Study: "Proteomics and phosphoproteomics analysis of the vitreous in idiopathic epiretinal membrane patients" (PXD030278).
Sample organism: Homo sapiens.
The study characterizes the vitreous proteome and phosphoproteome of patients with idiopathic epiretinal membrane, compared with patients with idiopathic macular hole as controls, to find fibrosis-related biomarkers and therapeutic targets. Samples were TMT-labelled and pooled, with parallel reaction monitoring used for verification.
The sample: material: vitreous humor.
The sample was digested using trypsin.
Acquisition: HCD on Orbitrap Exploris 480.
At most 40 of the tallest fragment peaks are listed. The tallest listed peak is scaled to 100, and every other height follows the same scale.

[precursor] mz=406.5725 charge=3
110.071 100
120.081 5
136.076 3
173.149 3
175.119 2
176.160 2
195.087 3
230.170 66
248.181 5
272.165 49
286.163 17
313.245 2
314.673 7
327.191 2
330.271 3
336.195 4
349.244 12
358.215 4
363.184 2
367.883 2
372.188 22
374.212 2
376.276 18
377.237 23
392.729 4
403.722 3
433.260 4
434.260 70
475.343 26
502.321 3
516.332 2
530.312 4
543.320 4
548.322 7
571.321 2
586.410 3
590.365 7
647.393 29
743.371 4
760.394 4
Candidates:
- (tmt)-FGHGDK(tmt)V (95%)
Mods: a TMT 6/10/11-plex tag on the N-terminus and a TMT 6/10/11-plex tag on K6
Theoretical neutral mass: 1216.6970 Da
Precursor error: -1.1 ppm
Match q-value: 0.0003
Protein match: Complement C2 (C2, P06681)
Position in protein: 167-173
Protein's organism: Homo sapiens
Neutral mass: 1216.696 Da
Specificity: one end was not made by the enzyme
Explained peaks: H immonium (110.071), b2 (434.260), cleaved tag (230.170), y4 (647.393), y2 (475.343), b1 (377.237), b5++ (372.188), b3++ (286.163), a1 (349.244), b4++ (314.673), y3 (590.365), F immonium (120.081), int. GDK(tmt) (530.312), y5++ (392.729), b5 (743.371), a3 (543.320), int. GH (195.087), b5-H2O++ (363.184), b3 (571.321)